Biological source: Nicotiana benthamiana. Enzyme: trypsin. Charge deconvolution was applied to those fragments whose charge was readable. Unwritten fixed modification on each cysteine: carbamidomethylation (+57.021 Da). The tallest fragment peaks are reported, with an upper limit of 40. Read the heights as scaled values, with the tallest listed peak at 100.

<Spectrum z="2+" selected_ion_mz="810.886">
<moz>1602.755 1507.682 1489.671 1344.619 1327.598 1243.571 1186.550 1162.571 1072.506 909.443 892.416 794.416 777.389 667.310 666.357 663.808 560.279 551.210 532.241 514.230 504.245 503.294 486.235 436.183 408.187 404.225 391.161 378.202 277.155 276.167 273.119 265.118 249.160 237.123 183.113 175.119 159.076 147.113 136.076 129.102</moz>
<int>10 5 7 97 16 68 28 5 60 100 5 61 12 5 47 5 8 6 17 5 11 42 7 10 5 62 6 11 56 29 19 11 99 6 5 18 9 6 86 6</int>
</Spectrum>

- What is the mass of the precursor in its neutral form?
  Result 1619.757 Da; calc: (m/z − 1.00728) × 2.

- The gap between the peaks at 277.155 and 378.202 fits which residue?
  The gap is 101.047, which matches threonine (T), residue mass 101.048.

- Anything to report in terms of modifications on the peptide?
  Nope.

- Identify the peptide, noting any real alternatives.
  LYTGNYDQYVQTR, secure

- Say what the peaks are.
  * 909.443 = y7
* 249.160 = a2
* 1344.619 = y11
* 136.076 = imm(Y)
* 1243.571 = y10
* 404.225 = y3
* 794.416 = y6
* 1072.506 = y8
* 277.155 = b2
* 666.357 = y5
* 503.294 = y4
* 276.167 = y2
* 1186.550 = y9
* 273.119 = int TGN
* 175.119 = y1
* 532.241 = b5-NH3
* 1327.598 = b11-H2O
* 777.389 = y6-NH3
* 378.202 = b3
* 265.118 = int YT
* 436.183 = int YTGN
* 159.076 = int TG
* 1489.671 = y12-H2O
* 237.123 = int YT-CO
* 1507.682 = y12
* 892.416 = y7-NH3
* 663.808 = y11-H2O^2

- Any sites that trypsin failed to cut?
  No.

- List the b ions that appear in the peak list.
  b2 and b3.

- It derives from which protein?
  ABC transporter F family member 1 (LOC104236710, A0A1U7XA78, Nicotiana sylvestris), residues 296 to 308; it is shared, with other genes numbering 4.